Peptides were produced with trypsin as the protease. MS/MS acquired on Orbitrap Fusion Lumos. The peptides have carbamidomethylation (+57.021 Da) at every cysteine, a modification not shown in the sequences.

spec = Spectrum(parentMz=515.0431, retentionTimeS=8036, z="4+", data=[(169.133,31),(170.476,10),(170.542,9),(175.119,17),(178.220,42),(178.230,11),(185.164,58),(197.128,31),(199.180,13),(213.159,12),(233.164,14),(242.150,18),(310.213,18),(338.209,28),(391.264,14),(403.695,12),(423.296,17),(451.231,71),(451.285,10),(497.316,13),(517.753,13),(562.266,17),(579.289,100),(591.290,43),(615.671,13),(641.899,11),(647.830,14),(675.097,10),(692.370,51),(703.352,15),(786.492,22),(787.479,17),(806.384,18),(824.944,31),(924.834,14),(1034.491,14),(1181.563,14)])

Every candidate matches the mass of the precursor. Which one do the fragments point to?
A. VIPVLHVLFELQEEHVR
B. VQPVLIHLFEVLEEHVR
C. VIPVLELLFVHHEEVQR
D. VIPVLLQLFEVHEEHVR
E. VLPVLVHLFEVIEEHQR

Choose D, VIPVLLQLFEVHEEHVR.

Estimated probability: 99%
What each peak is: 175.119 (y1), 185.164 (a2), 213.159 (b2), 310.213 (b3), 391.264 (b4-H2O), 403.695 (y6²⁺), 423.296 (internal IPVL), 517.753 (y8²⁺), 591.290 (y9²⁺), 615.671 (y15³⁺), 647.830 (y10²⁺), 703.352 (y11-NH3²⁺), 806.384 (y6), 824.944 (y13²⁺), 1034.491 (y8), 1181.563 (y9)